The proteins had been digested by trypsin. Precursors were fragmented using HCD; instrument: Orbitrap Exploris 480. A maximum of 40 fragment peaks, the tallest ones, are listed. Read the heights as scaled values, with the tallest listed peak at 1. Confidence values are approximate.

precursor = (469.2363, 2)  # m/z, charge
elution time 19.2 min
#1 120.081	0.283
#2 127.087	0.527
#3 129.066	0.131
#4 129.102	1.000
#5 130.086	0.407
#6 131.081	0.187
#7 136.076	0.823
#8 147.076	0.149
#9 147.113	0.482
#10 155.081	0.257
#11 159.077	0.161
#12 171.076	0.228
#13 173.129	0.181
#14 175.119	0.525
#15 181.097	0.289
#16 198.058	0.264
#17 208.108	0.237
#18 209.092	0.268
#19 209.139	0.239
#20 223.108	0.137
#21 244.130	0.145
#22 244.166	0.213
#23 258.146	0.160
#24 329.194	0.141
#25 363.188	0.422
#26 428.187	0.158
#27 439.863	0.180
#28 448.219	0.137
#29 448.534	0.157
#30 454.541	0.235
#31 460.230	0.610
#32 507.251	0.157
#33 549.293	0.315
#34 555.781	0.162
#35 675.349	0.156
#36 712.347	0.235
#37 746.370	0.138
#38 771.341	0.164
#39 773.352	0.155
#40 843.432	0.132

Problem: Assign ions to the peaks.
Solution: 147.113 [y1]; 363.188 [y3]; 549.293 [y5]; 712.347 [y6]; 129.102 [y1-H2O]; 130.086 [y1-NH3]; 258.146 [y2-H2O]; 208.108 [b2-H2O]; 209.092 [b2-NH3]; 773.352 [b7-H2O]; 460.230 [precursor-H2O++]; 136.076 [imm(Y)]

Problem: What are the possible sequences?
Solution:
  QPYSVSEK [very high]

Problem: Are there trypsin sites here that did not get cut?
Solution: None were missed.

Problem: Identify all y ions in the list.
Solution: y1, y3, y5 and y6.

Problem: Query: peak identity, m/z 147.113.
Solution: Assignment for m/z 147.113: y1, i.e. the last residue (K), charge 1+.